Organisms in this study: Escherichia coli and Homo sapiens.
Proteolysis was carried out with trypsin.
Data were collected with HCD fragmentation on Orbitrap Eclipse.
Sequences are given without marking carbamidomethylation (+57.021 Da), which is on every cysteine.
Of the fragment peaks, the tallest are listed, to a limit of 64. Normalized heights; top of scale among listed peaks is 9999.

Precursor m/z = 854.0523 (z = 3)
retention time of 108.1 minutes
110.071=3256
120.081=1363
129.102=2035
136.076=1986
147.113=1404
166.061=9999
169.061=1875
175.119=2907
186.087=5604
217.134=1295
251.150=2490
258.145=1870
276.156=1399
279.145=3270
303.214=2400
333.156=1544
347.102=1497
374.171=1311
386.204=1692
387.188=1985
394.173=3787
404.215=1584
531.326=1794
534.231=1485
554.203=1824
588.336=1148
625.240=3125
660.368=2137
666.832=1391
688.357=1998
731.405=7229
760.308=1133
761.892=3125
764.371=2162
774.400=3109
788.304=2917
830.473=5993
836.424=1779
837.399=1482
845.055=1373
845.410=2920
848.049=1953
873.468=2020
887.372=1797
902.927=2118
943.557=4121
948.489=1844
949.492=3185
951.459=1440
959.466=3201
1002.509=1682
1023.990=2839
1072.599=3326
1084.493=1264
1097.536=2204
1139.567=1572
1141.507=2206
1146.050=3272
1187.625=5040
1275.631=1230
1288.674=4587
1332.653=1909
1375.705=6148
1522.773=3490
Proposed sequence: [+27.9949]-HIDCAYVYQNEHEVGEAIQEK (90%)
Monoisotopic mass: 2559.1336 Da
Error: +0.6 ppm
Cleavages seen: 15 of 20
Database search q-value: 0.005
Protein's organism: Homo sapiens
Measured neutral mass: 2559.135 Da
Assignments: 110.071 (immonium H) | 129.102 (y1-18) | 136.076 (immonium Y) | 147.113 (y1) | 166.061 (b1) | 251.150 (a2) | 258.145 (y2-18) | 276.156 (y2) | 279.145 (b2) | 347.102 (int. DCA) | 386.204 (y3-18) | 387.188 (y3-17) | 394.173 (b3) | 404.215 (y3) | 554.203 (b4) | 588.336 (y5) | 625.240 (b5) | 760.308 (a6) | 774.400 (y7) | 788.304 (b6) | 837.399 (y14^2+) | 848.049 (p-18^3+) | 873.468 (y8) | 887.372 (b7) | 1002.509 (y9) | 1139.567 (y10) | 1141.507 (y19^2+)